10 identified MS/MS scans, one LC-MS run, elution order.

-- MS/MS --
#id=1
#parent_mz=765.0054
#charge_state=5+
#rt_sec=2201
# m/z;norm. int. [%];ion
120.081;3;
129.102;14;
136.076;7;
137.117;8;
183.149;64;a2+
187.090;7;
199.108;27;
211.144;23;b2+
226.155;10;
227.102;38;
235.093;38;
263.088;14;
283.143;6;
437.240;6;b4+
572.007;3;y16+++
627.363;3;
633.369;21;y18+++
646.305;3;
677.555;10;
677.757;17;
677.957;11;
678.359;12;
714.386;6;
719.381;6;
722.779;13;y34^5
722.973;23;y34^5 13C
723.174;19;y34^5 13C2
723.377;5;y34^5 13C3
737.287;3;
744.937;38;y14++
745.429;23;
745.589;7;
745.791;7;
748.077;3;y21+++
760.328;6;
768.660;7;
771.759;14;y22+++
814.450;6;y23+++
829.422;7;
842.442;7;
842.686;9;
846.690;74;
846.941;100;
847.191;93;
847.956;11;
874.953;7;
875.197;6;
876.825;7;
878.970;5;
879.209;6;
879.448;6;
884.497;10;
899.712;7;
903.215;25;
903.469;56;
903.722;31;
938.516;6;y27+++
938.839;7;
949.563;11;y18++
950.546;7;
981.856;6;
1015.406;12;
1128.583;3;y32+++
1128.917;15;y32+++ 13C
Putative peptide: PLPEPSEQEGESVKASQEPSPKPGTEVIPAAPRKPR selected as M+1
Confidence in the match: probable
Runners-up: none in contention

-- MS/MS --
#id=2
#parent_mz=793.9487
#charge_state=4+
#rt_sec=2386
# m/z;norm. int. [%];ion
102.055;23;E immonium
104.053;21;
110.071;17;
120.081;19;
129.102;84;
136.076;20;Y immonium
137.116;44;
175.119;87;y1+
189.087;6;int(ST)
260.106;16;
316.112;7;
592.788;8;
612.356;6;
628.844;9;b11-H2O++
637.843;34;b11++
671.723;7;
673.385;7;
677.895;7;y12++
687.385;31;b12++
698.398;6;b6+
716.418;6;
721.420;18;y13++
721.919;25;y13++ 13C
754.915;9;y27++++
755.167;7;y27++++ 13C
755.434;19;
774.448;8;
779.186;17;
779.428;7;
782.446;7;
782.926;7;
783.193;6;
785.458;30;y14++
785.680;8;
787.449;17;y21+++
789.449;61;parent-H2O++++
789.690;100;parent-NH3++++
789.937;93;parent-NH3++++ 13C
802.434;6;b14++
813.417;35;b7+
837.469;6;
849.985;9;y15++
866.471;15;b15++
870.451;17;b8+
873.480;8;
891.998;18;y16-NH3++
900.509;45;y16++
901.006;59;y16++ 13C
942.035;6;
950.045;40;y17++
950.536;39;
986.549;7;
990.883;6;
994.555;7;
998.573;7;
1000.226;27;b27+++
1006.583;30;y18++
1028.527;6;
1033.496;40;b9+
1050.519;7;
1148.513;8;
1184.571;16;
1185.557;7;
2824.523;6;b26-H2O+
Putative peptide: RIVQNSN[Deamidated]GYKIVTEKSTVPVRAAESIRR
Confidence in the match: probable
Runners-up: none in contention

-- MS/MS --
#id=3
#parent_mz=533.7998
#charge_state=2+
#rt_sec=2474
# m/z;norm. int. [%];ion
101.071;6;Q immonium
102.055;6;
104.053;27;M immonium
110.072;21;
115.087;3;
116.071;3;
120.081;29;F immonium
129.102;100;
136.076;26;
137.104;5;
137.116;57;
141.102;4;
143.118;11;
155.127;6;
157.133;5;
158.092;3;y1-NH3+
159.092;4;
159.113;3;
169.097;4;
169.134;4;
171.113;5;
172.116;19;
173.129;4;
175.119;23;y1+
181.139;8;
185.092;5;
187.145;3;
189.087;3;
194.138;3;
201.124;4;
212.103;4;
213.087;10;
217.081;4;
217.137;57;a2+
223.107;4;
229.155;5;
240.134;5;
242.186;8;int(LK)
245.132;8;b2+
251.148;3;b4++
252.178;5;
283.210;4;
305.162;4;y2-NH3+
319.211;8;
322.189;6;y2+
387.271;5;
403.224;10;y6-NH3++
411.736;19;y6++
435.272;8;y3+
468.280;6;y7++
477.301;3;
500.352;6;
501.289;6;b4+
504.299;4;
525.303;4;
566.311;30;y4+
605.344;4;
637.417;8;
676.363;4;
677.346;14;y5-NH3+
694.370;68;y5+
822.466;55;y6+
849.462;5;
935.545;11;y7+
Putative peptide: MLKQMLFR
Confidence in the match: secure
Runners-up: none in contention

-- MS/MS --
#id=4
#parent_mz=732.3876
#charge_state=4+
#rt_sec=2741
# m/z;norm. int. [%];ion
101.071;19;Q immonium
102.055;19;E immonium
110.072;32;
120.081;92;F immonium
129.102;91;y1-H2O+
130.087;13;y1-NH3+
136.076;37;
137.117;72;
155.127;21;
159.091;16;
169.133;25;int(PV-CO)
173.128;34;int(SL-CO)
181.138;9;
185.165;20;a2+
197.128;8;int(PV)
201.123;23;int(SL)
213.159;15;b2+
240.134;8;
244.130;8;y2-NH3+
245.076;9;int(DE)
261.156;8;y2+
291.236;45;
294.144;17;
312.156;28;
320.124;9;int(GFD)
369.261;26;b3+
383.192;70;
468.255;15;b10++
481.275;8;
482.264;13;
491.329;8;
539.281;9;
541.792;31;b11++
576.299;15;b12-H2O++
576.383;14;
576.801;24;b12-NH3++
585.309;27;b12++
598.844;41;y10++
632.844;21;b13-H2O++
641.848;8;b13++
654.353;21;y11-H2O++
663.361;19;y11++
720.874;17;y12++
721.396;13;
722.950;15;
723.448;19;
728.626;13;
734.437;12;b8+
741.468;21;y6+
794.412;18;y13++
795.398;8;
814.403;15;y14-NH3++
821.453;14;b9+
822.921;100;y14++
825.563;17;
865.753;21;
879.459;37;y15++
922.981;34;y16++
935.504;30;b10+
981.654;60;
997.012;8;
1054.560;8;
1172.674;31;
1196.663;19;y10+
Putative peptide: VLRPPGGGSNFSLGFDEPTEQPVRKNK
Confidence in the match: secure
Runners-up: none in contention

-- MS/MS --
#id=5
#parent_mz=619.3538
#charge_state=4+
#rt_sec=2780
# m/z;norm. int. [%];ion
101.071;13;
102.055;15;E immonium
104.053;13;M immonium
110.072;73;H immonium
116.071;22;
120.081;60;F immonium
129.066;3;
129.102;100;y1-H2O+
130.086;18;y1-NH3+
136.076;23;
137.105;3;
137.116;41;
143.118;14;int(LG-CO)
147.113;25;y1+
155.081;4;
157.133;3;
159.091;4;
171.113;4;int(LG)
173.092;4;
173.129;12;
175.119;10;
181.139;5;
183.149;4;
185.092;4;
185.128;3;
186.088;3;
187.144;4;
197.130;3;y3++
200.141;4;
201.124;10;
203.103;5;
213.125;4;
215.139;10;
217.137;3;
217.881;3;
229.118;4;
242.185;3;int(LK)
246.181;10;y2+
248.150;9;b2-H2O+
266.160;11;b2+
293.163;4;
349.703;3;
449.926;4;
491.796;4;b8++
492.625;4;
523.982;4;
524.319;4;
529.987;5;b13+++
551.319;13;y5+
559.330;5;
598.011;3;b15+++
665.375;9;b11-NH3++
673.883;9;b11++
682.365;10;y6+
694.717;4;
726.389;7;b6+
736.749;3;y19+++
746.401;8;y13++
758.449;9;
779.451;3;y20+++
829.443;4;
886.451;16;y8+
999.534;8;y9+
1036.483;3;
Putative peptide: HKEAFLKKHNLKLGFMSAFVK selected as M+1
Confidence in the match: probable
Runners-up: none in contention

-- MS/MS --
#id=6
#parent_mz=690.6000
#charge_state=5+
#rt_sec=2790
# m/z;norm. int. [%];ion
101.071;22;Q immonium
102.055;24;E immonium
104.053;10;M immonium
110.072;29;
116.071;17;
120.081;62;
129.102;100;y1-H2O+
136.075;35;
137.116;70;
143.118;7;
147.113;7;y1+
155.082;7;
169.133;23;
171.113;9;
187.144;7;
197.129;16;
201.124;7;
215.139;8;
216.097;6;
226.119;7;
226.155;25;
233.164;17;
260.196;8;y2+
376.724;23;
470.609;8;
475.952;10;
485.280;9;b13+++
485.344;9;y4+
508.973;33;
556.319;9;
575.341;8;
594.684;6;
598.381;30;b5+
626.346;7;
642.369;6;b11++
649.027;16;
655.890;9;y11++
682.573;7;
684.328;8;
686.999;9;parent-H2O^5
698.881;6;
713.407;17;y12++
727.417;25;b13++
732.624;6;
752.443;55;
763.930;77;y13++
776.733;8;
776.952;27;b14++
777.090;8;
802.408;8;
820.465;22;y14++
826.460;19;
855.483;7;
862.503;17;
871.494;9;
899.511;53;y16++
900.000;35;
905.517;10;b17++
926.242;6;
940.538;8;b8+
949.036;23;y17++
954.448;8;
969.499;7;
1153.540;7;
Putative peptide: KMKLPGRENKTAVVVGTITDDVRVQEVPKLK
Confidence in the match: probable
Runners-up: none in contention

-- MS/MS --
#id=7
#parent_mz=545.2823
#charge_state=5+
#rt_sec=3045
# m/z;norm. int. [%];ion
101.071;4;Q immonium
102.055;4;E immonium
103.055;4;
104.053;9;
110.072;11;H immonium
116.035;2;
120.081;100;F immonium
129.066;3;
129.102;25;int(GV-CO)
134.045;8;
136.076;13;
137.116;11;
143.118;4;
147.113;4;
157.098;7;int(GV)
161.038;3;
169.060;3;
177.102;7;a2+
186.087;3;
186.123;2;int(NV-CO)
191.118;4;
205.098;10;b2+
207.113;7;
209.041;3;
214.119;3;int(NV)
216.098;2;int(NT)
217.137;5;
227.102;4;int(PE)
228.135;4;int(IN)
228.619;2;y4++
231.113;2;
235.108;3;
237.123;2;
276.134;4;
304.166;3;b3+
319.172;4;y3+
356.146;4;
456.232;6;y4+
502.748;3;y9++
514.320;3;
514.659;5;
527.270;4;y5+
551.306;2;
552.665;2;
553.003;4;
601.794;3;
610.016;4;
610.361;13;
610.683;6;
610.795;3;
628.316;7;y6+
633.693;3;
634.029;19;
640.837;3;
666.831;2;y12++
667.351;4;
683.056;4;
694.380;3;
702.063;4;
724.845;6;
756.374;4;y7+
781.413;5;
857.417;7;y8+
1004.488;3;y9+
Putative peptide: FGVAPDHPEVKNVINTFTQTAHSGR
Confidence in the match: probable
Runners-up: none in contention

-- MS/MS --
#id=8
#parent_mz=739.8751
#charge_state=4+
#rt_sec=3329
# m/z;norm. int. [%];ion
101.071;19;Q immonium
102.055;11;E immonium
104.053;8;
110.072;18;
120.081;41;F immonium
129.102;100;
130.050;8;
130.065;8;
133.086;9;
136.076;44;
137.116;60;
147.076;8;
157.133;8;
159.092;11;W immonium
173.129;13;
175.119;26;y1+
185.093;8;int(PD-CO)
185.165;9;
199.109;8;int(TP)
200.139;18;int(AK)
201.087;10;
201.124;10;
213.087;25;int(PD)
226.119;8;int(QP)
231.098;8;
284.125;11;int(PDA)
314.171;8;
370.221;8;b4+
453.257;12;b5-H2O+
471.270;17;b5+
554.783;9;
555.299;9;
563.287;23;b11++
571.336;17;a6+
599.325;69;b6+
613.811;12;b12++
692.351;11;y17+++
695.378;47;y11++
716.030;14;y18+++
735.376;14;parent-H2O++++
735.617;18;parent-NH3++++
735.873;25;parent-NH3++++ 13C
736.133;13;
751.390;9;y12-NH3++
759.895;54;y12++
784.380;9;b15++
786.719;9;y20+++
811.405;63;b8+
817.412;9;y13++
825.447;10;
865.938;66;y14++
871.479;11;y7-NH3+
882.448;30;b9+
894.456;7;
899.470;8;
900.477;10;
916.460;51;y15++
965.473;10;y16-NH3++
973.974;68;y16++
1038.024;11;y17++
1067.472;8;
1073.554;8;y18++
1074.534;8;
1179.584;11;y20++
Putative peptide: RAAATQPDAKDTPDEPWAFPAREFLR
Confidence in the match: probable
Runners-up: none in contention

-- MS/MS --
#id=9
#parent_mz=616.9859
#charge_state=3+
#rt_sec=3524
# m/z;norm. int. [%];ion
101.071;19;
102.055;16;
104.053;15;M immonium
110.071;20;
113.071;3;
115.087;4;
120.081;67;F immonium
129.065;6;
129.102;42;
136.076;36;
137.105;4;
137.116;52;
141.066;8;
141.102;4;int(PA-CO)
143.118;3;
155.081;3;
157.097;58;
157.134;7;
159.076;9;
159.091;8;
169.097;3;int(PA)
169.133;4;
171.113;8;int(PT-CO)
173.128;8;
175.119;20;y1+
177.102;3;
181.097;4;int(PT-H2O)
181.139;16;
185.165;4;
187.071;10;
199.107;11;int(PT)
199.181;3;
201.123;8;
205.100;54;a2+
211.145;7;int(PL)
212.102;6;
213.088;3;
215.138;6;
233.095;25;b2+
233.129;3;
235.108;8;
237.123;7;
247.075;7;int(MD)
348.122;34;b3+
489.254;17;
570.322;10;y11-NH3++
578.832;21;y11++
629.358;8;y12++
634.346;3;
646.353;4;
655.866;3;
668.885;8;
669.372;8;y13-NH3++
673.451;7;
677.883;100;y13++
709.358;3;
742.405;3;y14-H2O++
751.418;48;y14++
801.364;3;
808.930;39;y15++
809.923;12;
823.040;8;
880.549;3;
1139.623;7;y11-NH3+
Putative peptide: TMDFPTPAAAFRSPLAR
Confidence in the match: probable
Runners-up: none in contention

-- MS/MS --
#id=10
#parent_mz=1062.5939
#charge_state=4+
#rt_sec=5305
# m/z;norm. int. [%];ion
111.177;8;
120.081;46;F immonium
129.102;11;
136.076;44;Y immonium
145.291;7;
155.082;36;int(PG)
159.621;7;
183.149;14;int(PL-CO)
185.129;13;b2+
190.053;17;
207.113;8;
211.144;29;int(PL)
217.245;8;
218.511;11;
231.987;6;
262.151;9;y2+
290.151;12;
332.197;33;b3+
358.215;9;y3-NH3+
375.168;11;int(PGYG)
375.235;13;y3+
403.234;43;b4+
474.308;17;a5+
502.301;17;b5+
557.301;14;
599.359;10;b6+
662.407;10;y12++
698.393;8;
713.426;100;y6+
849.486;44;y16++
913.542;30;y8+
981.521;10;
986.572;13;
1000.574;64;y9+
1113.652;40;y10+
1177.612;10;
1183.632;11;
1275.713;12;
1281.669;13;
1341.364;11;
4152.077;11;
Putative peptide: ALFAVPKNYKLVAAPLFELYDNAPGYGPIISSLPQLLSR selected as M+1
Confidence in the match: probable
Runners-up: none in contention

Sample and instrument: The sample comes from Homo sapiens. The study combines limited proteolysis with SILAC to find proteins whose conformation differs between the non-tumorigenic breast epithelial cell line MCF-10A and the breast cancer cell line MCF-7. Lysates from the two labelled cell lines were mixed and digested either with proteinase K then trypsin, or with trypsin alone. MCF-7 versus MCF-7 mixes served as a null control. Conditions of this sample: strain: MCF-7; material: cell lysate; method: SILAC, Q Exactive; silac pair: MCF-7 vs MCF-7 control. Proteolysis: trypsin. Which fragmentation method? HCD.